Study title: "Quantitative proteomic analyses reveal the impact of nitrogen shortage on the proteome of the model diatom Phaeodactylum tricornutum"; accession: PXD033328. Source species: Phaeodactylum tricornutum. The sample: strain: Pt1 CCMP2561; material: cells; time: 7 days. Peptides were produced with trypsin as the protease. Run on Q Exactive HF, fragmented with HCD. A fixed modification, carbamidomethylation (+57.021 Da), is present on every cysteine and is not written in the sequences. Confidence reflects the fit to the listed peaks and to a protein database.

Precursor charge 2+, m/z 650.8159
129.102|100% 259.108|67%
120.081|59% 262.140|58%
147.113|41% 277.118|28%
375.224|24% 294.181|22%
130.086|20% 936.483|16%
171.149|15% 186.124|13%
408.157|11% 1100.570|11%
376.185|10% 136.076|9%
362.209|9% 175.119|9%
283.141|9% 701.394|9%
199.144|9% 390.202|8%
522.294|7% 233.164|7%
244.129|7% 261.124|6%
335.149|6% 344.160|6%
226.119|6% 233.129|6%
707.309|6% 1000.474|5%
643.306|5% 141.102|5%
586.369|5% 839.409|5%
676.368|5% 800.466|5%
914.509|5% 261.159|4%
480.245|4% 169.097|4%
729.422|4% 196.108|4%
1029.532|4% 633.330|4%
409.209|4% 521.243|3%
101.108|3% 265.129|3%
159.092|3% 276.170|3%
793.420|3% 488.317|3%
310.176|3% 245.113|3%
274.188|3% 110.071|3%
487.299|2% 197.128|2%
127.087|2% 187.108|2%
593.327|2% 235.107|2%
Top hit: DGKPYM(+15.99)IADFK
Chance of being right: 95%
Modifications: oxidation on M6
Calculated monoisotopic mass: 1299.6169 Da
Mass error: +0.2 ppm
Explained intensity: 44%
Cleavages seen: 6 of 10
Protein match: PsbP C-terminal domain-containing protein (PTTT1_LOCUS44859, A0A8J9T4G4)
Location: 229-239
Organism: Phaeodactylum tricornutum
Observed mass: 1299.617 Da
Residues the ladder does not order: D1-K3, P4-M6
Annotated peaks:
129.102|100%[y1-H2O] 259.108|67%[unassigned]
120.081|59%[immonium F] 262.140|58%[unassigned]
147.113|41%[y1] 277.118|28%[unassigned]
375.224|24%[unassigned] 294.181|22%[y2]
130.086|20%[y1-NH3] 936.483|16%[y8-CH4SO]
171.149|15%[unassigned] 186.124|13%[unassigned]
408.157|11%[internal-PYM(+15.99)] 1100.570|11%[unassigned]
376.185|10%[unassigned] 136.076|9%[immonium Y]
362.209|9%[unassigned] 175.119|9%[unassigned]
283.141|9%[b3-H2O] 701.394|9%[unassigned]
199.144|9%[unassigned] 390.202|8%[unassigned]
522.294|7%[unassigned] 233.164|7%[unassigned]
244.129|7%[unassigned] 261.124|6%[unassigned]
335.149|6%[unassigned] 344.160|6%[unassigned]
226.119|6%[unassigned] 233.129|6%[unassigned]
707.309|6%[internal-PYM(+15.99)IAD] 1000.474|5%[y8]
643.306|5%[unassigned] 141.102|5%[unassigned]
586.369|5%[unassigned] 839.409|5%[unassigned]
676.368|5%[y6-CH4SO] 800.466|5%[unassigned]
914.509|5%[unassigned] 261.159|4%[unassigned]
480.245|4%[y4] 169.097|4%[unassigned]
729.422|4%[unassigned] 196.108|4%[unassigned]
1029.532|4%[unassigned] 633.330|4%[unassigned]
409.209|4%[y3] 521.243|3%[internal-PYM(+15.99)I]
101.108|3%[immonium K] 265.129|3%[unassigned]
159.092|3%[unassigned] 276.170|3%[y2-H2O]
793.420|3%[unassigned] 488.317|3%[unassigned]
310.176|3%[unassigned] 245.113|3%[unassigned]
274.188|3%[unassigned] 110.071|3%[unassigned]
487.299|2%[unassigned] 197.128|2%[unassigned]
127.087|2%[unassigned] 187.108|2%[unassigned]
593.327|2%[y5] 235.107|2%[unassigned]